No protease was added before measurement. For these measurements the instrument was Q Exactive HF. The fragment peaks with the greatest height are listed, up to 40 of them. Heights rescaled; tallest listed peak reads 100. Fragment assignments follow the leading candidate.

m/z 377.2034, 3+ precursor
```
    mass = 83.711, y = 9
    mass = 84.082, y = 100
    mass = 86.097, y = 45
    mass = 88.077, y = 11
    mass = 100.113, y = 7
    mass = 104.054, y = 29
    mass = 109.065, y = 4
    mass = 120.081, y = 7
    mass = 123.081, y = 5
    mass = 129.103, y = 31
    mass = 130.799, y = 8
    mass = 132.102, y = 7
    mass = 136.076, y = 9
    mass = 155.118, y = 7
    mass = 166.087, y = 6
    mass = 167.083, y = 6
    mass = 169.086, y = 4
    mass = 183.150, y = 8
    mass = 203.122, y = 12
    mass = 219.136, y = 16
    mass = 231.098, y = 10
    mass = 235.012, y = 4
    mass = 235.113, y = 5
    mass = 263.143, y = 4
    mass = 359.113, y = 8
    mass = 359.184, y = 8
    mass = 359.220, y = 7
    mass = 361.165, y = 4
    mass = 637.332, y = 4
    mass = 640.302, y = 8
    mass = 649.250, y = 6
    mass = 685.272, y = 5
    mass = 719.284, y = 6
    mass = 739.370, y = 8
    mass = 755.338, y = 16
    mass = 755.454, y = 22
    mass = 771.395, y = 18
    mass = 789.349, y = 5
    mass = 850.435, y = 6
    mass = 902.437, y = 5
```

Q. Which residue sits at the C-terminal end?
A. The residue is leucine or isoleucine (L/I).

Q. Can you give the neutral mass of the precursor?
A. Neutral mass = 3 × (m/z − 1.00728) = 1128.588 Da.

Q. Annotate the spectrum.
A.
| m/z | ion |
|---|---|
| 132.102 | y(1) +I |
| 263.143 | y(2) +M |
| 771.395 | y(6) |
| 902.437 | y(7) +M |
| 850.435 | b(7)-NH3 |
| 84.082 | Imm-K-NH3 |
| 86.097 | Imm-L/I |
| 104.054 | Imm-M |

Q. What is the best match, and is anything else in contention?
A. KVMSQRHMI
Certainty: near certain
Not ruled out: none

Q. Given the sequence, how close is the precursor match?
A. theoretical_mz=377.2038; error=-1.1 ppm.

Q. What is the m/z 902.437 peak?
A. Ion: y(7). m/z: 902.437. Corresponds to the last 7 residues (MSQRHMI), charge 1+.

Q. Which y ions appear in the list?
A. y1, y2, y6 and y7.

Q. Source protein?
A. TAR DNA-binding protein 43 (TARDBP, Q13148), residues 160 to 168.